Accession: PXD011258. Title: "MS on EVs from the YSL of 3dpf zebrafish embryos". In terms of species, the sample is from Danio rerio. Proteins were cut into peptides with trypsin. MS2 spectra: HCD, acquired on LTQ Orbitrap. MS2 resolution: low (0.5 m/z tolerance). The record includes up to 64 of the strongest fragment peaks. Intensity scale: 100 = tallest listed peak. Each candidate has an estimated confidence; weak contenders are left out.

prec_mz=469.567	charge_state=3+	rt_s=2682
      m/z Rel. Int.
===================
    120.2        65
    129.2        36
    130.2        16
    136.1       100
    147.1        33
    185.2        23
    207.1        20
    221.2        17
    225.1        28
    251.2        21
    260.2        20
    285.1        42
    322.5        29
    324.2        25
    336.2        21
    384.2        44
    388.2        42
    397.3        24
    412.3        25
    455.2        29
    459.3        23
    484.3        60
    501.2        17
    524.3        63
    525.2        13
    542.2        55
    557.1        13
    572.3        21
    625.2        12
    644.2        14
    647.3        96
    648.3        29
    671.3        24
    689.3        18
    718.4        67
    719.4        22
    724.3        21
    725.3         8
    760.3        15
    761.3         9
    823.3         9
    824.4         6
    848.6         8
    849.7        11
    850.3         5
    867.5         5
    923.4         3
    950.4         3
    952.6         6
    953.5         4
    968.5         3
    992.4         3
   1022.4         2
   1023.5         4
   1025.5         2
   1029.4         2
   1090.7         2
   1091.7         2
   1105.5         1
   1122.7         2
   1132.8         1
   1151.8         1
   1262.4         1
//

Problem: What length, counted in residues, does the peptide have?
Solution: 12 residues in total.

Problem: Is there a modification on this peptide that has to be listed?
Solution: Yep: oxidation on M1.

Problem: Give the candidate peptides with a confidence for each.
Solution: {"M(ox)HVASFAYSHIK": "high"}

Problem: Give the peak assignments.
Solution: y1 (147.1) | y2 (260.2) | y3 (397.3) | y4 (484.3) | y5 (647.3) | y5²⁺ (324.2) | y6 (718.4) | y8 (952.6) | y9 (1023.5) | y10 (1122.7) | b2 (285.1) | b3 (384.2) | b4 (455.2) | b5 (542.2) | b6 (689.3) | b7 (760.3) | b8 (923.4) | y1-H2O (129.2) | b5-H2O (524.3) | b6-H2O (671.3) | b9-H2O (992.4) | b6-H2O²⁺ or y9-H2O³⁺ (336.2) | Imm-F (120.2) | Imm-Y (136.1) | b5-H2O isotope (525.2) | y5 isotope (648.3) | y6 isotope (719.4) | b7 isotope (761.3) | y8 isotope (953.5)

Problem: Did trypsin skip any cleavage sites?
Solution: No missed sites.